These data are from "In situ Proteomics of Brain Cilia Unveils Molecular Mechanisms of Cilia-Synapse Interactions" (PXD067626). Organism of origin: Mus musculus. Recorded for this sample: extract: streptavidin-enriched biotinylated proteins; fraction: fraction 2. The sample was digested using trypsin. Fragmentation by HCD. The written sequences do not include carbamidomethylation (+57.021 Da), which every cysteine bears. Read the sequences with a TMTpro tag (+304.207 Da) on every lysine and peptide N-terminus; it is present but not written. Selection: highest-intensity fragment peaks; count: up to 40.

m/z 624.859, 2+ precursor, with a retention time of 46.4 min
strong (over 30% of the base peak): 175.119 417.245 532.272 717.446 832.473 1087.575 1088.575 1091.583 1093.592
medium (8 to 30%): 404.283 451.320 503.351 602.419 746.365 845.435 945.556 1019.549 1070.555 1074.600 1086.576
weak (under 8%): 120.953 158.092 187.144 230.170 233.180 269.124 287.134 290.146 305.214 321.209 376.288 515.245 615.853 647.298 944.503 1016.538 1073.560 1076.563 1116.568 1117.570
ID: VVVDDIER 99%
Modified residues: only the fixed ones | Formula: C48[13C]7H94N12[15N]2O18 | Monoisotopic mass: 1247.7046 Da | Share of listed intensity explained: 55% | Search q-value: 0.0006 | Protein: Vesicle-fusing ATPase (Nsf, P46460) | Location: 600-607 | Measured neutral mass: 1247.703 Da | Cleavage: one end was not made by the enzyme
Peak identities: 175.119 = y1, 417.245 = y3, 532.272 = y4, 647.298 = y5, 746.365 = y6, 845.435 = y7, 404.283 = b1, 503.351 = b2, 602.419 = b3, 717.446 = b4, 832.473 = b5, 945.556 = b6, 1074.600 = b7, 158.092 = y1-NH3, 287.134 = y2-NH3, 515.245 = y4-NH3, 376.288 = a1, 615.853 = precursor-H2O^2, 305.214 = cleaved tag